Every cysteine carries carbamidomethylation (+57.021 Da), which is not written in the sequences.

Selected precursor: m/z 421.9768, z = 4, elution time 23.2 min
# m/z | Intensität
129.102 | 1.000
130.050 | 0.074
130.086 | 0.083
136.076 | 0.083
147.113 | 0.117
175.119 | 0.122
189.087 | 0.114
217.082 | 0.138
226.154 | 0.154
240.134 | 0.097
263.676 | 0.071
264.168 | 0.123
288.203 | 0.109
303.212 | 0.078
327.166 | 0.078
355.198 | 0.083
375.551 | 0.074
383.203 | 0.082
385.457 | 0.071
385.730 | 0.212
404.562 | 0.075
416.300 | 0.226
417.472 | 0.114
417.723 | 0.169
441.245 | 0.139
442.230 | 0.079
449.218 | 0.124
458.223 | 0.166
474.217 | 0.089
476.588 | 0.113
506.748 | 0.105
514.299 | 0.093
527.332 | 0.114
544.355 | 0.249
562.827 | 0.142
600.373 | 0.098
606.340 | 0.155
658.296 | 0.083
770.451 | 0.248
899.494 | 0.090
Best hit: unknown

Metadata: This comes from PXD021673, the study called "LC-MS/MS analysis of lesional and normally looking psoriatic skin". The specimen is from Homo sapiens. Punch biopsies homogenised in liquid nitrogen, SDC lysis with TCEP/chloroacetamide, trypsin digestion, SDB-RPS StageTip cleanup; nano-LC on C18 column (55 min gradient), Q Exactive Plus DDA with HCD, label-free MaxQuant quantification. Experimental condition: material: healthy skin; clinical group: healthy volunteer. Proteins were cut into peptides with trypsin. Note that fragmentation was by HCD.